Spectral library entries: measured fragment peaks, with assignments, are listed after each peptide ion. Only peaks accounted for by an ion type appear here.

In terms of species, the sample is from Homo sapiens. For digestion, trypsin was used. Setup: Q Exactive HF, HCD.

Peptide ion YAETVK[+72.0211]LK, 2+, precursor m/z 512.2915
207.113 100 a(2)
235.108 73 b(2)
260.197 27 y(2)
460.313 30 y(3)
660.436 35 y(5)
789.468 30 y(6)
860.511 43 y(7)
Match confidence: 0.90